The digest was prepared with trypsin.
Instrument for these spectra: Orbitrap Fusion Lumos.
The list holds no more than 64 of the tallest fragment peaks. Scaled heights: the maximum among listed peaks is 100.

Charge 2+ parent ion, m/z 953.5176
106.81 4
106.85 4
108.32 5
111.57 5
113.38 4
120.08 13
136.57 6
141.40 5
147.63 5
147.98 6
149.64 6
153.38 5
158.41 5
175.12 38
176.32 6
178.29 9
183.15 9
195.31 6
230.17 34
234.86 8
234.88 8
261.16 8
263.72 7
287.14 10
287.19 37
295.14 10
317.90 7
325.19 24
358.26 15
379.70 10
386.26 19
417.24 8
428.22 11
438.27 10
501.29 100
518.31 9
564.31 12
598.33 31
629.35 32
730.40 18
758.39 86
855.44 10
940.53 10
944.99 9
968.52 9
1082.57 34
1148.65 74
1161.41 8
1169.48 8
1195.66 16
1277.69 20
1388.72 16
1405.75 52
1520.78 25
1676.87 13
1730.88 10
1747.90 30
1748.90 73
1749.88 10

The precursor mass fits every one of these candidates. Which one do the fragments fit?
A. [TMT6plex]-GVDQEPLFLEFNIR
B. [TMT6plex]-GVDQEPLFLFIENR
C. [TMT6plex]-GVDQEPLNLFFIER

C - [TMT6plex]-GVDQEPLNLFFIER. How many b and y ions does each candidate match? 12 for A, 12 for B and 16 for C.

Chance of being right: 99%
Fragment assignments:
501.29	b3
758.39	b5
1148.65	y9
1405.75	y11
175.12	y1
287.19	b1
230.17	intact tag
1082.57	b8
629.35	b4
1520.78	y12
325.19	int PLN
1277.69	y10
386.26	b2
730.40	a5
1388.72	y11-NH3
1195.66	b9
358.26	a2
120.08	Imm-F
564.31	y4
940.53	a7
295.14	int FF
438.27	int PLNL
287.14	y2-NH3
855.44	b6
968.52	b7
417.24	y3
261.16	int LF